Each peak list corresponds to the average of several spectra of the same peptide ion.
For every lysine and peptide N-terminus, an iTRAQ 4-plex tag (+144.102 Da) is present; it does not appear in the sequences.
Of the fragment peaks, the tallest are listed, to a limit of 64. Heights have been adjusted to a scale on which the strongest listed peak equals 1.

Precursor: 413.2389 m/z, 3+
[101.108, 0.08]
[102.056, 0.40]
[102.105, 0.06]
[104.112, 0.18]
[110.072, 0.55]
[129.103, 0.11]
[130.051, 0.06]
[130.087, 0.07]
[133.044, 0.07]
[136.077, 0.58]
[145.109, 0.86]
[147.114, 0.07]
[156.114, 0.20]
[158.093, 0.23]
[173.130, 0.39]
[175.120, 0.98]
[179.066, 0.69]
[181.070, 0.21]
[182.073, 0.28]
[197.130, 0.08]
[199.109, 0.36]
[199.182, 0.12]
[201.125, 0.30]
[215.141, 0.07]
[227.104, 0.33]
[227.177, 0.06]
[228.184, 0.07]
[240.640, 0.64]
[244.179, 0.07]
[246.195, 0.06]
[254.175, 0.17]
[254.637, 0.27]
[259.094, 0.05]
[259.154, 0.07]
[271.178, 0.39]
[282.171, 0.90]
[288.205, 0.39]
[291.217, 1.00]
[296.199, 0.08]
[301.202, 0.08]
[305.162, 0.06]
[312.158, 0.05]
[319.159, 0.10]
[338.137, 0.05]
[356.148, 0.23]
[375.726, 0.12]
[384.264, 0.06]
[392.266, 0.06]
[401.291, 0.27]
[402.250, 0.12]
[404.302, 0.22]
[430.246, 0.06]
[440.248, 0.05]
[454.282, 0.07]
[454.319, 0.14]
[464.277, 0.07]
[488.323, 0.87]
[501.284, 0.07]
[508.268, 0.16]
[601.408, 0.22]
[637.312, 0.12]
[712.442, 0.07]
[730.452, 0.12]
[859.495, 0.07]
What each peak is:
102.056 → imm. E
110.072 → imm. H
145.109 → cleaved tag
158.093 → y1-NH3
173.130 → internal LS-CO
175.120 → y1
199.109 → internal PE-CO
199.182 → internal LL-CO
201.125 → internal LS
227.104 → internal PE
227.177 → internal LL
254.175 → a1
254.637 → b3²⁺
259.094 → internal EE
271.178 → y2-NH3
282.171 → b1
288.205 → y2
319.159 → b4²⁺
338.137 → internal PEE-H2O
356.148 → internal PEE
384.264 → y3-NH3
401.291 → y3
488.323 → y4
508.268 → b3
601.408 → y5
637.312 → b4
712.442 → y6-H2O
730.452 → y6
859.495 → y7
ID: HPEELSLLR
Conf.: 0.99
Mods: only the fixed ones; Intensity explained: 60%

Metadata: Organism: Plasmodium falciparum. MS2 fragmentation method: HCD.